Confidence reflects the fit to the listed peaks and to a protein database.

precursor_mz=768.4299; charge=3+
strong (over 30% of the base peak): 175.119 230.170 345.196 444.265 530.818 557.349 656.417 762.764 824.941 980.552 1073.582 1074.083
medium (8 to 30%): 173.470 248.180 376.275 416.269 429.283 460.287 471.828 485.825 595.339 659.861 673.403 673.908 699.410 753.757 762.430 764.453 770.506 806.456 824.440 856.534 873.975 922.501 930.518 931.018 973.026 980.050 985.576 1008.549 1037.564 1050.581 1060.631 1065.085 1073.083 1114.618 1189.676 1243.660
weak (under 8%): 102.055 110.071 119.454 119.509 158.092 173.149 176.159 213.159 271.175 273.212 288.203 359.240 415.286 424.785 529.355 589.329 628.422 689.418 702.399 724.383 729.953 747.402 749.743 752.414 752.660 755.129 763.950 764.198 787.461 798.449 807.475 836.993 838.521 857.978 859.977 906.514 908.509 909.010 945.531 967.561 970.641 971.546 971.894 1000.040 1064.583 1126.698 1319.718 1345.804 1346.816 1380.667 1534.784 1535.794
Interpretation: [+229.1629]-DVLVLSEEEGGK[+229.1629]ETALR
Chance of being right: 99%
Elemental formula: C94[13C]8H173N23[15N]2O34
Mass error: -4.6 ppm
Backbone bonds with an ion: 14 of 16
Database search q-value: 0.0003
Taxon: Chaetomium thermophilum
Labelled peaks: 175.119: y(1), 288.203: y(2), 359.240: y(3), 460.287: y(4), 589.329: y(5), 1060.631: y(8), 530.818: y(8)++, 1189.676: y(9), 595.339: y(9)++, 659.861: y(10)++, 724.383: y(11)++, 1534.784: y(12), 824.440: y(13)++, 873.975: y(14)++, 930.518: y(15)++, 980.050: y(16)++, 345.196: b(1), 444.265: b(2), 557.349: b(3), 656.417: b(4), 856.534: b(6), 985.576: b(7), 1114.618: b(8), 1243.660: b(9), 857.978: b(12)++, 922.501: b(13)++, 973.026: b(14)++, 1008.549: b(15)++, 1065.085: b(16)++, 158.092: y(1)-NH3, 271.175: y(2)-NH3, 838.521: b(6)-H2O, 967.561: b(7)-H2O, 1000.040: b(15)-NH3++, 416.269: a(2), 529.355: a(3), 628.422: a(4), 762.430: prec-H2O+++, 762.764: prec-NH3+++, 213.159: int(VL), 415.286: int(GK[+229.1629]), 102.055: imm E, 230.170: tag ion, 824.941: y(13)++ 13C, 931.018: y(15)++ 13C, 980.552: y(16)++ 13C, 1535.794: y(12) 13C

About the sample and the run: Taxonomy: Thermochaetoides thermophila. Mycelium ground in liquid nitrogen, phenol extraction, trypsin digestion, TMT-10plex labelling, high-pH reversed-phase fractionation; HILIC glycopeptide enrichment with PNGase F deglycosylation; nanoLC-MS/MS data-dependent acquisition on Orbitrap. Sample details: strain: CGMCC 3.17990; material: mycelium; medium: CCM medium; time: 3 days growth; temperature: 30, 50 and 55 °C mixed in one TMT set; fraction: 7. The proteins were cleaved with trypsin. Tandem mass spectra were obtained on Q Exactive Plus by means of HCD fragmentation.